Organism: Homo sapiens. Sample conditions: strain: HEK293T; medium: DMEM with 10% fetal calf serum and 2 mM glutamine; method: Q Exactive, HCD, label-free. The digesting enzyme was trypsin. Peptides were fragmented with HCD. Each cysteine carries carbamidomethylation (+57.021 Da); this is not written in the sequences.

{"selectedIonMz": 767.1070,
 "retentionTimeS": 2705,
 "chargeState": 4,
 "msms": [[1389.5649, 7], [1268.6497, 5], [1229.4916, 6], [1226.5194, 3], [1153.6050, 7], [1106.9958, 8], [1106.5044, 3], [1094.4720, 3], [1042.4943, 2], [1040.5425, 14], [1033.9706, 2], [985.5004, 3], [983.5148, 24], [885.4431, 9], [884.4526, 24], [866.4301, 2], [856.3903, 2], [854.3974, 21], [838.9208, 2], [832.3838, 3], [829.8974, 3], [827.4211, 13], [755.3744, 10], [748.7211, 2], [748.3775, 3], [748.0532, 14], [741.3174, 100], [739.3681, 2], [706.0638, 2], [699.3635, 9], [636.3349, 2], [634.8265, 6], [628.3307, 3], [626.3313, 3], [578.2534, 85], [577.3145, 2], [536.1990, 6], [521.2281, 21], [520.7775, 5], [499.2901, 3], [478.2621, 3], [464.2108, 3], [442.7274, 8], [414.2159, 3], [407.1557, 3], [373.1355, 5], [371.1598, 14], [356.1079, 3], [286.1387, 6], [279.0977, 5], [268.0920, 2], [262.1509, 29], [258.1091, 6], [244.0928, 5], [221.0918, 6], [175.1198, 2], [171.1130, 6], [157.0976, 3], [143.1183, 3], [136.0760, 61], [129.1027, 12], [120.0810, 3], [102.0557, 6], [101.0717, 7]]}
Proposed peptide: KAALDEAQGVGLDSTGYYDQEIYGGSDSR (prob. 0.99)
Mods: none; Formula: C130H197N35O51; Monoisotopic mass: 3064.3898 Da; Explained intensity: 87%; Bond coverage: 18 of 28; From protein: Splicing factor 3B subunit 1 (SF3B1, O75533); Residues: 22-50; Protein's organism: Homo sapiens; Observed mass: 3064.399 Da
Peak labels:
101.0717  immonium Q
102.0557  immonium E
129.1027  internal GV-CO
136.0760  immonium Y
143.1183  internal GL-CO
157.0976  internal GV
171.1130  internal GL
175.1198  y1
221.0918  internal GY
244.0928  internal DQ
258.1091  internal QE
262.1509  y2
279.0977  internal YD
286.1387  internal GLD
371.1598  y7(2+)
373.1355  internal DQE
407.1557  internal YDQ
414.2159  b8(2+)
442.7274  b9(2+)
464.2108  y4
499.2901  b5
520.7775  b11(2+)
521.2281  y5
536.1990  internal YDQE
577.3145  b12(2+)
578.2534  y6
628.3307  b6
634.8265  b13(2+)
699.3635  b7
741.3174  y7
748.3775  b16-H2O(2+)
827.4211  b8
829.8974  b17-H2O(2+)
838.9208  b17(2+)
854.3974  y8
866.4301  b9-H2O
884.4526  b9
983.5148  b10
1040.5425  b11
1094.4720  y10-NH3
1106.5044  b21(2+)
1153.6050  b12
1226.5194  y11
1268.6497  b13
1389.5649  y12